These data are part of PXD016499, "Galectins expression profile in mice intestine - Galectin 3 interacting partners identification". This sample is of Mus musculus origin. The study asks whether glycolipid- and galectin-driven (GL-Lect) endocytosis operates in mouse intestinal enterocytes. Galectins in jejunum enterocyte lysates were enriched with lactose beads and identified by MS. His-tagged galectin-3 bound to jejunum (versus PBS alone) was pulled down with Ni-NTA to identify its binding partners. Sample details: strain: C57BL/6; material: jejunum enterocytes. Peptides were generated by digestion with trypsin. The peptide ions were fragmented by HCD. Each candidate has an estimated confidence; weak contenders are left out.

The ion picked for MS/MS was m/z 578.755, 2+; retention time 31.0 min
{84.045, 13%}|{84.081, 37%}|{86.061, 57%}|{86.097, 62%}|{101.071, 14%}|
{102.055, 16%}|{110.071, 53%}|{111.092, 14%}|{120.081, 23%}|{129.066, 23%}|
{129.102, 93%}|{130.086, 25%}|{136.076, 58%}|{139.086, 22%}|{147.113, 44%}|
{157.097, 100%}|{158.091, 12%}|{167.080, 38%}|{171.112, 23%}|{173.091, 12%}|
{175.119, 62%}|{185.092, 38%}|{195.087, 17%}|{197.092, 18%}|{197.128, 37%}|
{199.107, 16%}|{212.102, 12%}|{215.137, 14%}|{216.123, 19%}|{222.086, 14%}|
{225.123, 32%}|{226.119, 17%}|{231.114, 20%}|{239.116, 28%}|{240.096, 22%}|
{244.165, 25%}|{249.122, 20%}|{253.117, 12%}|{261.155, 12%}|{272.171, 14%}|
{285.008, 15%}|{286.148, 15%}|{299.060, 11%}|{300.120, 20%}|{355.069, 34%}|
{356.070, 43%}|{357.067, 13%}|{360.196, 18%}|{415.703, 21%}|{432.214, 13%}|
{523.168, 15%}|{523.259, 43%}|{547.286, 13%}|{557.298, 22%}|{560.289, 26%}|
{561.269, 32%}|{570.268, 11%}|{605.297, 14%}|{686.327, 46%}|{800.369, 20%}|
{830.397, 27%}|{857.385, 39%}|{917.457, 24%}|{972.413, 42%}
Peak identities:
mz,ion
86.061,a1
136.076,Imm-Y
157.097,a2
158.091,y1-NH3
167.080,b2-H2O
175.119,y1
185.092,b2
300.120,b3
360.196,y3
523.259,y4
686.327,y5
800.369,y6
857.385,y7
972.413,y8
Suggested sequence: (ac)-AADGNYYNAR
Certainty: 0.85
Lower-ranked matches: other (confidence 0.15)
PTMs: acetylation on the N-terminus; Calculated monoisotopic mass: 1155.4945 Da; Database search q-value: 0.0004; From protein: D-glutamate cyclase, mitochondrial (Dglucy, Q8BH86); Species: Mus musculus; Precursor neutral mass: 1155.495 Da